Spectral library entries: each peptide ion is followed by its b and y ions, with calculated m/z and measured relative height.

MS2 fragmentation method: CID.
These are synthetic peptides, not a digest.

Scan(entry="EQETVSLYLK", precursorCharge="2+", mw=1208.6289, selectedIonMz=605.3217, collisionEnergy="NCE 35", mz_values=[258.1085,260.1969,412.2498,423.2602,476.7711,536.3442,540.8004,587.2672,623.3763,722.4447,823.4924,952.5350], intensity_values=[0.01,0.04,0.02,0.15,0.02,0.10,0.01,0.35,1.00,0.22,0.15,0.13], annotation=["b2","y2","y7^2+","y3","y8^2+","y4","y9^2+","b5","y5","y6","y7","y8"])

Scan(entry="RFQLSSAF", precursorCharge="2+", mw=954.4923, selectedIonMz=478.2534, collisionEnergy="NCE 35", mz_values=[166.0863,237.1234,304.1768,316.6794,324.1554,360.1954,395.7140,411.1874,432.2354,524.2715,545.3195,632.3515,652.3301,719.3835,790.4206], intensity_values=[0.40,0.09,0.01,0.01,0.08,0.02,0.27,0.11,0.09,0.06,0.15,0.16,0.01,0.12,1.00], annotation=["y1","y2","b2","b5^2+","y3","b6^2+","b7^2+","y4","b3","y5","b4","b5","y6","b6","b7"])

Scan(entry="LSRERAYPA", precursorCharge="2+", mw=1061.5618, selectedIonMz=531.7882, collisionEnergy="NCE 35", mz_values=[187.1077,201.1234,321.6877,350.1711,357.2245,421.2082,431.7301,438.7379,475.2462,486.2671,487.2643,577.3093,642.3682,706.3519,713.4053,876.4686], intensity_values=[0.82,0.02,0.56,0.15,0.55,0.05,0.19,1.00,0.24,0.37,0.71,0.44,0.08,0.35,0.05,0.03], annotation=["y2","b2","b5^2+","y3","b3","y4","y7^2+","b7^2+","y8^2+","b4","b8^2+","y5","b5","y6","b6","b7"])

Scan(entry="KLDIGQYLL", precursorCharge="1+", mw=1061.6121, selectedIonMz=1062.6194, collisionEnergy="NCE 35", mz_values=[357.2133,470.2973,527.3188,593.3293,655.3774,706.4134,818.4407,821.4404,931.5247,934.5244], intensity_values=[0.02,0.08,0.06,0.01,0.15,0.06,0.40,0.01,1.00,0.02], annotation=["b3","b4","b5","y5","b6","y6","b7","y7","b8","y8"])

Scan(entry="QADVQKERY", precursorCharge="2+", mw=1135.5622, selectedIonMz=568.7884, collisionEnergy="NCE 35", mz_values=[338.1823,411.7271,467.2249,469.2405,478.2514,595.3198,723.3784,822.4468], intensity_values=[0.25,0.50,0.25,1.00,0.75,0.25,0.50,0.25], annotation=["y2","y6^2+","y3","y7^2+","b8^2+","y4","y5","y6"])

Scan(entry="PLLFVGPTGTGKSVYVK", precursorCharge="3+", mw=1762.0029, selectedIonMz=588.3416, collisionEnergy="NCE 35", mz_values=[211.1441,324.2282,471.2966,568.8192,570.3650,597.3299,627.3865,646.8641,720.3983,776.9403,780.4614,833.4824], intensity_values=[0.09,0.08,0.06,0.07,0.08,0.13,0.01,0.17,0.28,1.00,0.01,0.12], annotation=["b2","b3","b4","y11^2+","b5","y12^2+","b6","y13^2+","y14^2+","y15^2+","y7","y16^2+"])

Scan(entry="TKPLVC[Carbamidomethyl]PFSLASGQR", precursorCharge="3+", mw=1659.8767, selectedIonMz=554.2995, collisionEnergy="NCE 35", mz_values=[175.1190,230.1499,259.6377,303.1775,316.1797,327.2027,350.1965,360.1990,398.7229,433.2299,440.2867,447.2310,472.2571,481.7563,515.7731,518.2681,539.3552,561.7717,572.3152,607.8337,611.3058,631.3522,651.3497,667.8479,679.8605,699.3858,716.3743,718.3842,743.8898,865.4526,943.5070,962.5054,1030.5391,1143.6230], intensity_values=[0.02,0.19,0.04,0.04,0.05,0.02,0.13,0.47,0.03,0.01,0.03,0.82,0.30,0.45,0.29,0.86,0.24,0.11,0.31,0.62,0.04,0.24,0.36,0.02,0.04,0.25,1.00,0.36,0.03,0.04,0.06,0.11,0.05,0.01], annotation=["y1","b2","y5^2+","y2","y6^2+","b3","b6^2+","y3","b7^2+","y8^2+","b4","y4","b8^2+","y9^2+","b9^2+","y5","b5","y10^2+","b10^2+","b11^2+","y11^2+","y6","b12^2+","y12^2+","b13^2+","b6","y13^2+","y7","b14^2+","y8","b8","y9","b9","b10"])

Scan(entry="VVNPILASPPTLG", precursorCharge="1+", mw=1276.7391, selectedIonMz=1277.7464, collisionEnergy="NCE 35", mz_values=[387.2238,484.2766,571.3086,636.4079,642.3457,707.4450,755.4298,794.4771,891.5298,965.5666,1079.6095,1089.6302,1202.7144], intensity_values=[0.01,0.69,0.11,0.03,0.04,0.11,0.05,0.19,0.03,0.12,0.05,0.07,1.00], annotation=["y4","y5","y6","b6","y7","b7","y8","b8","b9","y10","y11","b11","b12"])

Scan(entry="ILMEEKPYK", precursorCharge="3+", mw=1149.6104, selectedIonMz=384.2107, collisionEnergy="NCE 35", mz_values=[227.1754,332.6869,372.7017,397.2082,407.2289,462.7284,487.2585,519.2704], intensity_values=[0.10,0.06,0.01,0.01,0.02,1.00,0.01,0.52], annotation=["b2","y5^2+","b6^2+","y6^2+","y3","y7^2+","b4","y8^2+"])

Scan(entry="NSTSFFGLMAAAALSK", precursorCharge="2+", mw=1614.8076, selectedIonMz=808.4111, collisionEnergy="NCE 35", mz_values=[234.1448,303.1299,347.2289,381.7126,390.1619,418.2660,438.2546,466.7653,489.3031,537.2303,540.2995,560.3402,613.8337,631.3774,657.3497,684.2988,707.8736,741.3203,751.3896,762.4178,854.4043,875.5019,932.5234,985.4448,1056.4819,1079.5918,1127.5190,1198.5562,1226.6602,1269.5933,1313.6923,1382.6772,1414.7399,1469.7094], intensity_values=[0.04,0.02,0.15,0.01,0.03,0.28,0.01,0.03,0.31,0.07,0.02,0.41,0.05,0.67,0.03,0.17,0.08,0.05,0.08,0.62,0.13,0.23,1.00,0.15,0.15,0.82,0.14,0.15,0.28,0.15,0.30,0.12,0.09,0.05], annotation=["y2","b3","y3","y8^2+","b4","y4","y9^2+","y10^2+","y5","b5","y11^2+","y6","y12^2+","y7","y13^2+","b6","y14^2+","b7","y15^2+","y8","b8","y9","y10","b9","b10","y11","b11","b12","y12","b13","y13","b14","y14","b15"])

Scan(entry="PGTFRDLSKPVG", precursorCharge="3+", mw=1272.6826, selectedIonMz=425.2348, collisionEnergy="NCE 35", mz_values=[155.0815,175.1077,256.1292,272.1605,280.1530,337.6665,358.2029,394.2085,400.2554,403.1976,436.2534,437.7245,487.2875,501.7720,509.7876,550.2984,559.2987,560.3115,588.8222,599.8326,600.3715,674.3256,715.3985,787.4097,874.4418], intensity_values=[0.05,0.01,0.02,0.21,0.07,0.17,0.02,0.39,0.95,0.01,0.02,0.02,0.06,0.24,0.16,0.04,0.02,0.39,1.00,0.03,0.08,0.01,0.02,0.02,0.03], annotation=["b2","y2","b3","y3","b5^2+","b6^2+","y7^2+","b7^2+","y4","b4","y8^2+","b8^2+","y5","b9^2+","y9^2+","b10^2+","b5","y10^2+","y11^2+","b11^2+","y6","b6","y7","b7","b8"])

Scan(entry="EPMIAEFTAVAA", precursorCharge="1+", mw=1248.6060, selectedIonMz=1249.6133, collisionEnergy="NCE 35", mz_values=[542.2643,671.3069,779.3934,818.3753,919.4230,990.4601,1089.5286,1160.5657], intensity_values=[0.02,0.02,0.01,0.05,0.05,0.28,1.00,0.68], annotation=["b5","b6","y8","b7","b8","b9","b10","b11"])

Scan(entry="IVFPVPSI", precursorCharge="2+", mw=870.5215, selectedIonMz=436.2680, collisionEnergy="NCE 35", mz_values=[132.1019,213.1598,219.1339,316.1867,360.2282,415.2551,457.2809,512.3079,556.3494,653.4021,659.3763,740.4341,758.4447], intensity_values=[0.04,0.14,0.07,1.00,0.07,0.03,0.04,0.06,0.88,0.05,0.18,0.12,0.03], annotation=["y1","b2","y2","y3","b3","y4","b4","y5","b5","b6","y6","b7","y7"])

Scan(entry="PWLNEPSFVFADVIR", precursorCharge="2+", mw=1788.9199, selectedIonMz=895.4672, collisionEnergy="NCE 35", mz_values=[284.1393,387.2714,397.2234,502.2984,511.2664,573.3355,640.3090,720.4039,737.3617,753.9012,819.4723,824.3937,846.9409,966.5407,971.4622,1053.5728,1070.5305,1150.6255,1217.5990,1279.6681,1393.7111,1403.6631,1506.7952,1615.8156], intensity_values=[0.09,0.04,0.08,0.02,0.06,0.04,0.27,0.14,0.02,0.02,0.08,0.01,0.05,0.03,0.02,0.06,0.04,1.00,0.02,0.10,0.22,0.03,0.16,0.01], annotation=["b2","y3","b3","y4","b4","y5","b5","y6","b6","y13^2+","y7","b7","y14^2+","y8","b8","y9","b9","y10","b10","y11","y12","b12","y13","b14"])